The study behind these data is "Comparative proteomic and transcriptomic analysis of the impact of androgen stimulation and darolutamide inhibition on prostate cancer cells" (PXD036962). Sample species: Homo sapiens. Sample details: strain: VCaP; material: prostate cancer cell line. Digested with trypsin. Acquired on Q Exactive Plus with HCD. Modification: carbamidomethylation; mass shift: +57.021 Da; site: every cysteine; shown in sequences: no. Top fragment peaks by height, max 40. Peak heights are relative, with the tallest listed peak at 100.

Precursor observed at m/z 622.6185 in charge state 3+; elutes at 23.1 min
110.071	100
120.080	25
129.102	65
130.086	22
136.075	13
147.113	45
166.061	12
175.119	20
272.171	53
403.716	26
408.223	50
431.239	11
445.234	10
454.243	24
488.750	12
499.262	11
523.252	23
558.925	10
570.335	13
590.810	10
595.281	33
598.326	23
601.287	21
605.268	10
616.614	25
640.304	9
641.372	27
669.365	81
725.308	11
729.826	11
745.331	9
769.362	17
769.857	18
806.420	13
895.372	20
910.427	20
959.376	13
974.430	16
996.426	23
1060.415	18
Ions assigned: 147.113 (y1 +K) | 408.223 (y4 +GGF) | 523.252 (y5 +N[Deamidated]) | 725.308 (y7 +SD) | 959.376 (y9 +SM[Oxidation]) | 1060.415 (y10 +T) | 499.262 (b5) | 598.326 (b6 +V) | 669.365 (b7 +A) | 806.420 (b8 +H) | 403.716 (b8(2+)) | 454.243 (b9(2+) +T) | 729.826 (b14(2+)) | 129.102 (y1-H2O) | 130.086 (y1-NH3) | 895.372 (y9-CH4SO) | 996.426 (y10-CH4SO) | 445.234 (b9-H2O(2+)) | 488.750 (b10-H2O(2+)) | 570.335 (a6) | 641.372 (a7) | 601.287 (precursor-CH4SO(3+)) | 616.614 (precursor-H2O(3+)) | 110.071 (immonium H) | 120.080 (immonium F)
Proposed sequence: RAPSSVAHTSM[Oxidation]SDN[Deamidated]GGFK
Confidence: secure, 99%
Other possibilities: -
Mods: oxidation on M11 and deamidation on N14
Monoisotopic mass: 1864.8374 Da
Precursor mass error: -2.0 ppm
Share of listed intensity explained: 73%
Protein: U5 small nuclear ribonucleoprotein TSSC4 (TSSC4, Q9Y5U2)
Location: 106-123
Species: Homo sapiens